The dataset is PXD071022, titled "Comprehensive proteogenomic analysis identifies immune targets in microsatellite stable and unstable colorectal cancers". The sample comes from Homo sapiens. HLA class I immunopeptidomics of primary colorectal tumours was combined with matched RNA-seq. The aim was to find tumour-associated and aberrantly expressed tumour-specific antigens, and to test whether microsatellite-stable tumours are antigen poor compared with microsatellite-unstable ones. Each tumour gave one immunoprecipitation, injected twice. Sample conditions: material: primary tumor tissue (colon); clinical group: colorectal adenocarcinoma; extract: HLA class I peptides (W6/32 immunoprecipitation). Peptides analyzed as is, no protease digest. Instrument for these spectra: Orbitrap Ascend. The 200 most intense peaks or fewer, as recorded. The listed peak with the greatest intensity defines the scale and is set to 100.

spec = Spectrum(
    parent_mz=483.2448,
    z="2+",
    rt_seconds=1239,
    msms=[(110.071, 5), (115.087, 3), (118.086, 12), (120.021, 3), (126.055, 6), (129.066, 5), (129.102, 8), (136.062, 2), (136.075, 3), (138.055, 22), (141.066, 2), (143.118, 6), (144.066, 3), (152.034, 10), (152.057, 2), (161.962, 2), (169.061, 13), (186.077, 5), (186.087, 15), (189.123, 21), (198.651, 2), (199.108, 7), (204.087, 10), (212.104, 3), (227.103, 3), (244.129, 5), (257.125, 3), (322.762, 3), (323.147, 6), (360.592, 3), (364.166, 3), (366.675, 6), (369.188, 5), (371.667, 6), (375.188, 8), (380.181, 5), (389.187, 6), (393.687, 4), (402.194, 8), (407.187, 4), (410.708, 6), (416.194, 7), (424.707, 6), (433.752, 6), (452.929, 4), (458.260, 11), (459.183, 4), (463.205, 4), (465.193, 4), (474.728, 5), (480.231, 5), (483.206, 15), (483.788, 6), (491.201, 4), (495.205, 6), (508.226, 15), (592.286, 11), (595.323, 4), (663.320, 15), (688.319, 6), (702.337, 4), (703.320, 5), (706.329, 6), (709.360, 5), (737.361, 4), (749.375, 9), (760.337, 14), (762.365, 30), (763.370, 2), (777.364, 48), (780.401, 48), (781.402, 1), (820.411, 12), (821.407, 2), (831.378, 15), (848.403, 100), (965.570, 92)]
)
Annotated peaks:
110.07,imm. H
118.09,y1
169.06,b2-NH3
186.09,b2
189.12,y2
199.11,int. PT
244.13,int. TAA
257.13,b3
323.15,int. ANH
380.18,b8-H2O++
389.19,b8++
416.19,b9-NH3++
424.71,b9++
458.26,y5
474.73,parent-NH3++
480.23,a5
491.20,b5-NH3
508.23,b5
595.32,y6
688.32,b7-H2O
706.33,b7
709.36,y7
749.38,a8
760.34,b8-NH3
777.36,b8
780.40,y8
781.40,y8 isotope
820.41,a9
821.41,a9 isotope
831.38,b9-NH3
848.40,b9
What it could be:
* GQANHPTAAV, high, 99%
Modifications: none
Elemental formula: C40H64N14O14
Monoisotopic mass: 964.4726 Da
Matched intensity: 53%
Backbone bonds with an ion: 7 of 9
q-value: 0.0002
Residues the ladder does not order: G1-Q2, P6-T7